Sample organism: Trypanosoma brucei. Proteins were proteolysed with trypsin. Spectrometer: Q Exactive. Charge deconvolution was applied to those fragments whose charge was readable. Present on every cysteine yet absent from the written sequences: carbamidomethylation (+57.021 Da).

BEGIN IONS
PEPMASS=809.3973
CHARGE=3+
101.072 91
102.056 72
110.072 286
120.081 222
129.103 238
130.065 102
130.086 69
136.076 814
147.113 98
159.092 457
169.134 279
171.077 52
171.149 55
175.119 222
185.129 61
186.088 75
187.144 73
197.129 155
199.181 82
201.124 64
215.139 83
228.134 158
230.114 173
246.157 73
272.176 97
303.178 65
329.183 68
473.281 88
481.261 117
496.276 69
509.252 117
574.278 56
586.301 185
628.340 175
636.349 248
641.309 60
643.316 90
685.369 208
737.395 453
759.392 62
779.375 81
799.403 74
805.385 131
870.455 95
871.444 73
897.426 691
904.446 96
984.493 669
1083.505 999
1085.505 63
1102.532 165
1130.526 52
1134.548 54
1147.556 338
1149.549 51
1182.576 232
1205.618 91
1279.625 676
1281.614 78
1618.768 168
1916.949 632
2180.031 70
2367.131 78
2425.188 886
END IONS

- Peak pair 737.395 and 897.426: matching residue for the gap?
  Difference 160.031, in line with cysteine (C) with carbamidomethylation (residue mass 160.031).

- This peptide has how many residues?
  Residues: 20.

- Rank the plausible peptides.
  - YATHLVNANYPVWCTYNLAR, probability 99%

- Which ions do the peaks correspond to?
  175.119,y1
246.157,y2
473.281,y4
636.349,y5
737.395,y6
897.426,y7
1083.505,y8
1182.576,y9
1279.625,y10
586.301,b5
685.369,b6
870.455,b8
984.493,b9
1147.556,b10
574.278,b10^2
805.385,y13-H2O^2
1130.526,b10-NH3
169.134,internal PV-CO
185.129,internal LA
186.088,internal NA
197.129,internal PV
228.134,internal NL
110.072,imm H
136.076,imm Y
159.092,imm W

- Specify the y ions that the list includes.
  y1, y2, y4, y5, y6, y7, y8, y9 and y10.